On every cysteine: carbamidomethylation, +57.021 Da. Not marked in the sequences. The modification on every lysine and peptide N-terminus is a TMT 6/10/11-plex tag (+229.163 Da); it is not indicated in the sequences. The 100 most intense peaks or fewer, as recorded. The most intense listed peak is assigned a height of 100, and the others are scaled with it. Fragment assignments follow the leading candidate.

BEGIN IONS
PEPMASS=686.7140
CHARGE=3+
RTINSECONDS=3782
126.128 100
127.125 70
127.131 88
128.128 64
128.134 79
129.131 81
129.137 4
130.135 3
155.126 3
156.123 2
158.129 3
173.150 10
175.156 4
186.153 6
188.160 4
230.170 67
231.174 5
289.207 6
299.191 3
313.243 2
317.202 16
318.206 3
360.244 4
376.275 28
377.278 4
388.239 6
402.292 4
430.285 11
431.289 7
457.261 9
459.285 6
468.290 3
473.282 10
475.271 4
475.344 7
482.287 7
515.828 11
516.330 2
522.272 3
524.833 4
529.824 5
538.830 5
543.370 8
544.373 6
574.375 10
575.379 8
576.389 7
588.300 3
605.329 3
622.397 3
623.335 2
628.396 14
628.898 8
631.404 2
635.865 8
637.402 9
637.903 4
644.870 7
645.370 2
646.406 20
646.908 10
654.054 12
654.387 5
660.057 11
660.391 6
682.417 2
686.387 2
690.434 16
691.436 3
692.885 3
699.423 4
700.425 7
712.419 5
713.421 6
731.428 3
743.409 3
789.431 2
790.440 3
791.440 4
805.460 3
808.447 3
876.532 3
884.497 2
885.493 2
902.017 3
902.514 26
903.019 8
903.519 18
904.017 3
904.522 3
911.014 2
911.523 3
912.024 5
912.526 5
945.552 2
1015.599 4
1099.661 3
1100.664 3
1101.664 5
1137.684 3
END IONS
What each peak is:
| m/z | ion |
|---|---|
| 126.128 | tag reporter |
| 127.131 | tag reporter |
| 129.131 | tag reporter |
| 128.134 | tag reporter |
| 127.125 | tag reporter |
| 230.170 | tag ion |
| 128.128 | tag reporter |
| 376.275 | y1 |
| 902.514 | y6 |
| 903.519 | y6 iso1 |
| 317.202 | b1 |
| 690.434 | y4 |
| 654.054 | precursor-H3PO4³⁺ |
| 473.282 | b5-H3PO4²⁺ |
| 457.261 | b3-H3PO4 |
| 635.865 | b8-H3PO4²⁺ |
| 475.344 | y2 |
| 289.207 | a1 |
| 388.239 | b2 |
| 654.387 | precursor-H3PO4³⁺ iso1 |
| 529.824 | b6-H3PO4²⁺ |
| 231.174 | tag ion iso1 |
| 1015.599 | y7 |
| 377.278 | y1 iso1 |
| 360.244 | a2 |
| 129.137 | tag reporter |
| 743.409 | b10-H3PO4²⁺ |
| 130.135 | tag reporter |
| 805.460 | y5 |
| 904.522 | y6 iso2 |
| 588.300 | b4-H3PO4 |
| 692.885 | b9-H3PO4²⁺ |
| 318.206 | b1 iso1 |
| 522.272 | b5²⁺ |
| 691.436 | y4 iso1 |
| 885.493 | y6-NH3 |
| 884.497 | y6-H2O |
| 945.552 | b5-H3PO4 |
Assignment: SAS(ph)MKLPDNTVK [99%]
Elemental formula: C78[13C]12H156N18[15N]3O28PS; Precursor mass error: +0.1 ppm; Explained intensity: 70%; Cleavages seen: 8 of 11; Observed mass: 2057.120 Da; Order not shown by the fragments: S3-K5, N9-T10

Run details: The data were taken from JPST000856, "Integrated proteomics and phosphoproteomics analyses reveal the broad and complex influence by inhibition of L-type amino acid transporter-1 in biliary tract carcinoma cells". Organism of origin: Homo sapiens. Sample conditions: strain: HuCCT1; material: biliary tract cancer cells; extract: IMAC phosphopeptide enrichment. The digesting enzyme was trypsin. The experiment used Q Exactive as its mass spectrometer.